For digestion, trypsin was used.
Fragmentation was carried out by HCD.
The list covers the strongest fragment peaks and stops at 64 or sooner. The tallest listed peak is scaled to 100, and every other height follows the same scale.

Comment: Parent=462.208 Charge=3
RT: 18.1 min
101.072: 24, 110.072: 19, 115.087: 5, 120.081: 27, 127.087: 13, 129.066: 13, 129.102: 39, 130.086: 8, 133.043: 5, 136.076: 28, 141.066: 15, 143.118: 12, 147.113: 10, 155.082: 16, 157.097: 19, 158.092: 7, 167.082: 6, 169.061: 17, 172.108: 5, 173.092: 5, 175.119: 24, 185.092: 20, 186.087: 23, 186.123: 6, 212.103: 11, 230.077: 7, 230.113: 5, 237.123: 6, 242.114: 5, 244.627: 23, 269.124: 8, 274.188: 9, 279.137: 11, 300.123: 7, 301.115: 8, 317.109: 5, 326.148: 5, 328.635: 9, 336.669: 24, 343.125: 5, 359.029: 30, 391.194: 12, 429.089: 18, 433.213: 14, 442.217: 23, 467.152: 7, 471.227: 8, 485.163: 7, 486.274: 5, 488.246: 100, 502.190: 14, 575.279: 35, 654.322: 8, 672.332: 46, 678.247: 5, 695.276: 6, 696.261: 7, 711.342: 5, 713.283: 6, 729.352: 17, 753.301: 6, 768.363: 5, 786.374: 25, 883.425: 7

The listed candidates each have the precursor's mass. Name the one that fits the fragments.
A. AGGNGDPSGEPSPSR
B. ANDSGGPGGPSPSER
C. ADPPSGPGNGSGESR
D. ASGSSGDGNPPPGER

Option: B; peptide: ANDSGGPGGPSPSER. Matched b and y ions: 7 for A, 15 for B, 2 for C and 1 for D.

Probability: 99%
Ions assigned: y4+ (488.25), y6+ (672.33), y5+ (575.28), y8+ (786.37), y6++ (336.67), y1+ (175.12), b2+ (186.09), y9++ (442.22), y4++ (244.63), int PS (185.09), int PS-CO (157.10), b2-NH3+ (169.06), y7+ (729.35), int GP (155.08), b6+ (502.19), y9-H2O++ (433.21), int GP-CO (127.09), y3+ (391.19), y5-H2O++ (279.14), int GGP (212.10), b3+ (301.12), y6-H2O+ (654.32), int GGPG (269.12), int ND (230.08), a2+ (158.09), y9+ (883.43), b9-NH3+ (696.26), b6-NH3+ (485.16), b9+ (713.28), b9-H2O+ (695.28), int PS-H2O (167.08), int NDS (317.11), int GPS (242.11), y8-H2O+ (768.36), y7-H2O+ (711.34)